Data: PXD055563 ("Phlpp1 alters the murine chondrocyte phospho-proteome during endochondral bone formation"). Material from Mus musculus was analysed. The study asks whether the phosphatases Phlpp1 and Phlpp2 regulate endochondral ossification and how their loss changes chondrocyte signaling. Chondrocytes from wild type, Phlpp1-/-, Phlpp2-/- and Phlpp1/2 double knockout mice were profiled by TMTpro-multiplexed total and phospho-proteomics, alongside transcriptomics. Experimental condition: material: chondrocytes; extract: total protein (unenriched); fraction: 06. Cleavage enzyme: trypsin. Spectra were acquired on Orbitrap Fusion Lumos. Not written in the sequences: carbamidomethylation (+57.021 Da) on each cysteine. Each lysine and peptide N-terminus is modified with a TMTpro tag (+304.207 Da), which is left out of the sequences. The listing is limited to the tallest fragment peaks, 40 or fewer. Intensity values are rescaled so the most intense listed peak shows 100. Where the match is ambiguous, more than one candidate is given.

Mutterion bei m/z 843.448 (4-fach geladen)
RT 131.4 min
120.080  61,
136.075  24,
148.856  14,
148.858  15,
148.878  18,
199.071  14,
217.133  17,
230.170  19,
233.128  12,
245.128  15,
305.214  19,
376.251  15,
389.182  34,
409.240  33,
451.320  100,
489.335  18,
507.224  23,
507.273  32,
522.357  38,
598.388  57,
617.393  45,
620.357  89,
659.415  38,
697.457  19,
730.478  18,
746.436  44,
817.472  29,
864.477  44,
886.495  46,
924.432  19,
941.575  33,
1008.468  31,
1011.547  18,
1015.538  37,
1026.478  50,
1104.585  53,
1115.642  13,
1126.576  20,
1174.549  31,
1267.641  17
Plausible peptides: {"SDLPFFDACVANLPYQISSPFVFK": "fairly high, 90%"}
Modified residues: only the fixed ones; Elemental formula: C147[13C]14H238N30[15N]4O42S; Calculated monoisotopic mass: 3369.7605 Da; Explained intensity: 49%; Cleavages seen: 10 of 23; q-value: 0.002; Neutral mass: 3369.763 Da; Order not shown by the fragments: S1-D2, P4-F5, A8-I17, P20-F21
Interpreted peaks: imm(F) 120.08; imm(Y) 136.08; PF-CO internal 217.13; PF internal 245.13; whole tag 305.21; PYQ internal 389.18; y1+ 451.32; PFFD internal 507.22; b2+ 507.27; y2+ 598.39; b3+ 620.36; y3+ 697.46; b5+ 864.48; y5+ 941.58; b6+ 1011.55; y7+ 1115.64; b7+ 1126.58